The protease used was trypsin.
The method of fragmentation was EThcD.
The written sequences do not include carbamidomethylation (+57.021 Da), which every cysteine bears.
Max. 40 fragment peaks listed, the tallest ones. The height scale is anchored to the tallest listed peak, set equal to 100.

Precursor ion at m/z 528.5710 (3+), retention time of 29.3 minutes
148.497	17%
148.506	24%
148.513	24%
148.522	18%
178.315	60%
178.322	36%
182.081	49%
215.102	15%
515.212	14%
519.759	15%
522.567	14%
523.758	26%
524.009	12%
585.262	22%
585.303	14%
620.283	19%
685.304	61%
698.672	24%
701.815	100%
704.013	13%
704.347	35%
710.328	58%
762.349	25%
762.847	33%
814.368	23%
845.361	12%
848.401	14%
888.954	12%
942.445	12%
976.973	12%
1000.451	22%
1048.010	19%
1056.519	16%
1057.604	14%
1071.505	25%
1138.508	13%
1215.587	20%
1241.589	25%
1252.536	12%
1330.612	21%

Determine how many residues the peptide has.
Peptide length = 13 residues.

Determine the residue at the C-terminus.
Residue: tyrosine (Y).

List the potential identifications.
1. DVTDHTQKENAYY (99%)

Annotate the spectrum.
| m/z | ion |
|---|---|
| 182.081 | y1 |
| 685.304 | y11^2 |
| 1000.451 | z8 |
| 1252.536 | z10 |
| 215.102 | b2 |
| 620.283 | b11^2 |
| 701.815 | b12^2 |
| 585.262 | c5 |
| 814.368 | c7 |
| 1071.505 | c9 |
| 710.328 | c12^2 |
| 515.212 | z4+H |
| 1138.508 | z9+H |
| 522.567 | precursor-H2O^3 |